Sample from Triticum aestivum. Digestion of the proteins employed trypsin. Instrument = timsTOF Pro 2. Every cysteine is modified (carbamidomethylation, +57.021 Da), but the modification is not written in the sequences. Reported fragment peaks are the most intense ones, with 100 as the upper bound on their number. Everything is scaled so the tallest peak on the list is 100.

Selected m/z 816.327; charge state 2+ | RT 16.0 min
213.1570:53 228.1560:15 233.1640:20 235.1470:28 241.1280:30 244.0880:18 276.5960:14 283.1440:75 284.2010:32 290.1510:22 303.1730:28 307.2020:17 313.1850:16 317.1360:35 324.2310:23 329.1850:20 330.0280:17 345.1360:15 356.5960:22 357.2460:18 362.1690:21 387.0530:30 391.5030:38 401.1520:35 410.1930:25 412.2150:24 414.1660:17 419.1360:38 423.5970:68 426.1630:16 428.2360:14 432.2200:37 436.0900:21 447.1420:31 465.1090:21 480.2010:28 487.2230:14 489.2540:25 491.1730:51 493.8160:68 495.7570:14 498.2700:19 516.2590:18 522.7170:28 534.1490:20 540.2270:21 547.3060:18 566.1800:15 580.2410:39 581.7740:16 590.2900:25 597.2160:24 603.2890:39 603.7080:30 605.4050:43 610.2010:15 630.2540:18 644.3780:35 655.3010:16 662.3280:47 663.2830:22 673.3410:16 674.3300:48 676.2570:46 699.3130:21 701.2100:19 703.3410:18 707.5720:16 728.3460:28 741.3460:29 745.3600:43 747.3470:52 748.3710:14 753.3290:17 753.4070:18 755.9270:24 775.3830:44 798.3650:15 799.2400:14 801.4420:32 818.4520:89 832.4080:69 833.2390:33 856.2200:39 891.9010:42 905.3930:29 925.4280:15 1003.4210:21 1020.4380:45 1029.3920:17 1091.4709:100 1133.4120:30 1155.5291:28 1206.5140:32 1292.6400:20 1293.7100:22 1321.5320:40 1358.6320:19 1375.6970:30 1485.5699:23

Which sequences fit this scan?
#1 FYDDADCAANWQR: 0.99

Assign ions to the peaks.
303.17 [y2], 489.25 [y3], 603.29 [y4], 674.33 [y5], 745.36 [y6], 905.39 [y7], 1020.44 [y8], 1091.47 [y9], 1206.51 [y10], 1321.53 [y11], 426.16 [b3], 728.35 [y6-NH3], 1003.42 [y8-NH3], 283.14 [a2]

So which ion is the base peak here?
The peak at m/z 1091.4709 is the ion y9, which here means the last 9 residues (ADCAANWQR), charge 1+.

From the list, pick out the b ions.
b3.

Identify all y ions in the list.
y2, y3, y4, y5, y6, y7, y8, y9, y10 and y11.